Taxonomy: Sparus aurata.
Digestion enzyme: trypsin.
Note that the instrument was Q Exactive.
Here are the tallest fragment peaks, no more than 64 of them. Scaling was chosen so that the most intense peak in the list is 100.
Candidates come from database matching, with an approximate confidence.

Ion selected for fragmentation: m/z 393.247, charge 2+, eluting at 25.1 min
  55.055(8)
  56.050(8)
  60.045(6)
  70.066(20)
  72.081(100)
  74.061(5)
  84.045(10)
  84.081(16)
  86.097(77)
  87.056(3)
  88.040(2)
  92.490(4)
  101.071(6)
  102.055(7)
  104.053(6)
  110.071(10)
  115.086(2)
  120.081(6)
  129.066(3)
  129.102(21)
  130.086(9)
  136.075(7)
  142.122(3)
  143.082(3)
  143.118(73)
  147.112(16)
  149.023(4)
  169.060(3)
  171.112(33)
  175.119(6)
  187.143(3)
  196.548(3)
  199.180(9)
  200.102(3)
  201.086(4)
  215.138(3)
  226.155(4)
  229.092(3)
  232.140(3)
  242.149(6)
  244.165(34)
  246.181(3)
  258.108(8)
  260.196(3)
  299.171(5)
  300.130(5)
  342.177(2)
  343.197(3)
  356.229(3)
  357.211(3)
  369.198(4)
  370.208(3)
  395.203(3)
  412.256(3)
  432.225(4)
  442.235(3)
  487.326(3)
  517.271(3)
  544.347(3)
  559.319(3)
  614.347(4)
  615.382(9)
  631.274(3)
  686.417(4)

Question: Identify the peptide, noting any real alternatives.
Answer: {"VAAGLQVK": "99%"}

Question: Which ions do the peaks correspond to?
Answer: 72.081 (immonium V) | 84.045 (immonium Q-NH3) | 84.081 (immonium K-NH3) | 86.097 (immonium L/I) | 101.071 (immonium Q) | 115.086 (internal AA-CO) | 129.066 (internal AG) | 129.102 (y1-H2O) | 130.086 (y1-NH3) | 143.082 (internal AA) | 143.118 (a2) | 147.112 (y1) | 171.112 (b2) | 200.102 (internal AAG) | 242.149 (b3) | 244.165 (y4^2) | 246.181 (y2) | 299.171 (b4) | 356.229 (y3-H2O) | 357.211 (y3-NH3) | 370.208 (internal AGLQ) | 412.256 (b5) | 487.326 (y4) | 544.347 (y5) | 615.382 (y6) | 686.417 (y7)

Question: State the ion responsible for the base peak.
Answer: m/z 72.081 corresponds to immonium V, i.e. the immonium ion of valine.

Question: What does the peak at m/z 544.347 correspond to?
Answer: m/z 544.347 is labelled y5, which refers to the last 5 residues (GLQVK), charge 1+.